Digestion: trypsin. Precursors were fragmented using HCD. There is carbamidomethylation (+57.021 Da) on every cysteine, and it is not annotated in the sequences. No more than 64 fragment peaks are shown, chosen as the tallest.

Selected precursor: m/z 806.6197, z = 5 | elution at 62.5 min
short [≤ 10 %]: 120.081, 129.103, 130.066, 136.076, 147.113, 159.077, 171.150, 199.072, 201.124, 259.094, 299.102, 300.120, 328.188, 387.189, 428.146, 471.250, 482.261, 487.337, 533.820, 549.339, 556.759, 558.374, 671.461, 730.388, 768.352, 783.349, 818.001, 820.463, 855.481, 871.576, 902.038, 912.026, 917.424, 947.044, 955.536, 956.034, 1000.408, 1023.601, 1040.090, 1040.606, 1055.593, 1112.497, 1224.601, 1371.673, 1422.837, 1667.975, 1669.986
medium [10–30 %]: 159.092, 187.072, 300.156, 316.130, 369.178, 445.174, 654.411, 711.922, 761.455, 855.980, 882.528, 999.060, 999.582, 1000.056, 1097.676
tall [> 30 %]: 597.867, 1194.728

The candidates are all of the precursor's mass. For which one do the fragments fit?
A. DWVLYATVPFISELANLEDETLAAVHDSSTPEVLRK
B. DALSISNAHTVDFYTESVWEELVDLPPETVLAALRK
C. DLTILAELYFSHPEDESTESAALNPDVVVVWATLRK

B, which is DALSISNAHTVDFYTESVWEELVDLPPETVLAALRK. Totals of matched b and y ions: 1 for A, 22 for B and 1 for C.

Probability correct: 99%
Peak labels: 147.113 (y1), 487.337 (y4), 558.374 (y5), 671.461 (y6), 871.576 (y8), 1097.676 (y10), 549.339 (y10(2+)), 1194.728 (y11), 597.867 (y11(2+)), 654.411 (y12(2+)), 1422.837 (y13), 711.922 (y13(2+)), 761.455 (y14(2+)), 818.001 (y15(2+)), 882.528 (y16(2+)), 947.044 (y17(2+)), 1040.090 (y18(2+)), 187.072 (b2), 300.156 (b3), 387.189 (b4), 1224.601 (b12), 1371.673 (b13), 129.103 (y1-H2O), 369.178 (b4-H2O), 482.261 (b5-H2O), 917.424 (b17-H2O(2+)), 159.077 (a2), 201.124 (int(LS)), 259.094 (int(EE)), 316.130 (int(WE)), 328.188 (int(LVD)), 445.174 (int(WEE)), 471.250 (int(EELV)), 120.081 (imm. F), 136.076 (imm. Y), 159.092 (imm. W)